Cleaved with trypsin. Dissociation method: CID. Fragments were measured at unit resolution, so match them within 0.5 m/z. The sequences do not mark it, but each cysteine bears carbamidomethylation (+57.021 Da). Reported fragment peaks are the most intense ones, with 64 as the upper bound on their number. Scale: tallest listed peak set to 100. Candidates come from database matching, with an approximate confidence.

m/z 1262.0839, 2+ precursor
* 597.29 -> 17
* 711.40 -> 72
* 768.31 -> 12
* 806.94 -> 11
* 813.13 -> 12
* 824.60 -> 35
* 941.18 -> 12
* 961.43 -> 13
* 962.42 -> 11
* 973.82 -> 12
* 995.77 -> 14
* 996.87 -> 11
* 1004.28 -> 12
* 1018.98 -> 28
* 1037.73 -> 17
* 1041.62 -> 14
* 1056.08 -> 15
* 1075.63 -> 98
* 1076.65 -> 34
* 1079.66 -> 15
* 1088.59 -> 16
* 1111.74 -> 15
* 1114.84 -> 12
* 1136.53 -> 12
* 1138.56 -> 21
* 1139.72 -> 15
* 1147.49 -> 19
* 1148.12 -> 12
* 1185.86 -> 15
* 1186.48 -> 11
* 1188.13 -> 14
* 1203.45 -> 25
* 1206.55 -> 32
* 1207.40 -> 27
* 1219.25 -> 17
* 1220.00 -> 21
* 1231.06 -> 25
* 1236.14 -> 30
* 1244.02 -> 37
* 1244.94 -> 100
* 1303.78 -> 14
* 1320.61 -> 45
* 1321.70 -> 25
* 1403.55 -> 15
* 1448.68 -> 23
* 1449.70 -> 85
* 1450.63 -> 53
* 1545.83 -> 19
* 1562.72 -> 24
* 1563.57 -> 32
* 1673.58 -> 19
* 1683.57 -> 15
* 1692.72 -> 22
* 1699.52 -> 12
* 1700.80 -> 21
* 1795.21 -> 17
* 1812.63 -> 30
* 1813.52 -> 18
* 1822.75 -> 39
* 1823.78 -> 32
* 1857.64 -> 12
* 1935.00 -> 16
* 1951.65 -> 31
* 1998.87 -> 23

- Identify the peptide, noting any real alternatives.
  #1 TQTQLEMEIENMGGHLNAYTSR (prob. 99%)

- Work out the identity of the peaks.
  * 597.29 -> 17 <y5>
* 711.40 -> 72 <y6>
* 768.31 -> 12 <unassigned>
* 806.94 -> 11 <unassigned>
* 813.13 -> 12 <unassigned>
* 824.60 -> 35 <y7>
* 941.18 -> 12 <unassigned>
* 961.43 -> 13 <b8 or y8>
* 962.42 -> 11 <unassigned>
* 973.82 -> 12 <unassigned>
* 995.77 -> 14 <unassigned>
* 996.87 -> 11 <unassigned>
* 1004.28 -> 12 <unassigned>
* 1018.98 -> 28 <unassigned>
* 1037.73 -> 17 <unassigned>
* 1041.62 -> 14 <unassigned>
* 1056.08 -> 15 <unassigned>
* 1075.63 -> 98 <y10>
* 1076.65 -> 34 <y10 isotope>
* 1079.66 -> 15 <unassigned>
* 1088.59 -> 16 <unassigned>
* 1111.74 -> 15 <unassigned>
* 1114.84 -> 12 <unassigned>
* 1136.53 -> 12 <unassigned>
* 1138.56 -> 21 <unassigned>
* 1139.72 -> 15 <unassigned>
* 1147.49 -> 19 <y20(2+)>
* 1148.12 -> 12 <unassigned>
* 1185.86 -> 15 <unassigned>
* 1186.48 -> 11 <b10-NH3>
* 1188.13 -> 14 <unassigned>
* 1203.45 -> 25 <b10>
* 1206.55 -> 32 <y11>
* 1207.40 -> 27 <y11 isotope>
* 1219.25 -> 17 <unassigned>
* 1220.00 -> 21 <unassigned>
* 1231.06 -> 25 <unassigned>
* 1236.14 -> 30 <unassigned>
* 1244.02 -> 37 <unassigned>
* 1244.94 -> 100 <unassigned>
* 1303.78 -> 14 <unassigned>
* 1320.61 -> 45 <y12>
* 1321.70 -> 25 <y12 isotope>
* 1403.55 -> 15 <unassigned>
* 1448.68 -> 23 <b12>
* 1449.70 -> 85 <y13>
* 1450.63 -> 53 <y13 isotope>
* 1545.83 -> 19 <unassigned>
* 1562.72 -> 24 <y14 or b14>
* 1563.57 -> 32 <unassigned>
* 1673.58 -> 19 <unassigned>
* 1683.57 -> 15 <unassigned>
* 1692.72 -> 22 <unassigned>
* 1699.52 -> 12 <unassigned>
* 1700.80 -> 21 <unassigned>
* 1795.21 -> 17 <unassigned>
* 1812.63 -> 30 <b16>
* 1813.52 -> 18 <b16 isotope>
* 1822.75 -> 39 <y16>
* 1823.78 -> 32 <y16 isotope>
* 1857.64 -> 12 <unassigned>
* 1935.00 -> 16 <unassigned>
* 1951.65 -> 31 <y17>
* 1998.87 -> 23 <unassigned>

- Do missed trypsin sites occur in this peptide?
  Zero.

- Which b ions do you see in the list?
  b10, b12 and b16.

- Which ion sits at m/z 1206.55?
  m/z 1206.55: y11, the last 11 residues (MGGHLNAYTSR), charge 1+.

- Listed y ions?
  y5, y6, y7, y10, y11, y12, y13, y16, y17 and y20.